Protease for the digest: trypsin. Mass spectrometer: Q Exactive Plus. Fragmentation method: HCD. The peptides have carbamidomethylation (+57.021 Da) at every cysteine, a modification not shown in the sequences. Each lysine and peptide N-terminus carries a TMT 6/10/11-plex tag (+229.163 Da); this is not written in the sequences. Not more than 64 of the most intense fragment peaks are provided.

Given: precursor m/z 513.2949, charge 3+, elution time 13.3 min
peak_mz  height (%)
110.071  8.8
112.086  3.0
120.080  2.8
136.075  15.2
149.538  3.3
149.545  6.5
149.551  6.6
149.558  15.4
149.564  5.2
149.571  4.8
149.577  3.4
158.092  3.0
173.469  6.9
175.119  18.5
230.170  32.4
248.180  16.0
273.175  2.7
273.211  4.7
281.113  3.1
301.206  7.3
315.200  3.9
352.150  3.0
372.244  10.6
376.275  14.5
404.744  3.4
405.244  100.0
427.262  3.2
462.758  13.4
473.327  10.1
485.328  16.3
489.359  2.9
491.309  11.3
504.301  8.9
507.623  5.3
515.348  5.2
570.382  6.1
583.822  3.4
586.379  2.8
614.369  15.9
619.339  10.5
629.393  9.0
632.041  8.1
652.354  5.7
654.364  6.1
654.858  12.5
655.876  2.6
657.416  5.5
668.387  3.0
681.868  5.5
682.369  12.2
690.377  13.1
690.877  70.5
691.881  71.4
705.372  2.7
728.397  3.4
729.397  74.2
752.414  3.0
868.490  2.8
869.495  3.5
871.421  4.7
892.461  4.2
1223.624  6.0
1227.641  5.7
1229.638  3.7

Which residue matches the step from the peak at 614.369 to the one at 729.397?
Gap: 115.028 | Match: aspartate (D) | Residue mass: 115.027

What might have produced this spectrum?
* AALEDYNKR, high

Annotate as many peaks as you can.
* 175.119 = y1
* 405.244 = y4++
* 462.758 = y5++
* 583.822 = y7++
* 619.339 = y8++
* 301.206 = b1
* 372.244 = b2
* 485.328 = b3
* 614.369 = b4
* 729.397 = b5
* 892.461 = b6
* 158.092 = y1-NH3
* 515.348 = y2-NH3
* 629.393 = y3-NH3
* 315.200 = y3-NH3++
* 273.211 = a1
* 586.379 = a4
* 507.623 = prec-NH3+++
* 112.086 = Imm-R-NH3
* 136.075 = Imm-Y
* 230.170 = intact tag

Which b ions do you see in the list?
b1, b2, b3, b4, b5 and b6.

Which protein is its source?
Histone-lysine N-methyltransferase, H3 lysine-79 specific (CTHT_0026740, G0S6M5, Chaetomium thermophilum), residues 276 to 284.

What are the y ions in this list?
y1, y4, y5, y7 and y8.

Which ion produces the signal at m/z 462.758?
The peak at m/z 462.758 belongs to y5++, i.e. the last 5 residues (DYNKR), charge 2+.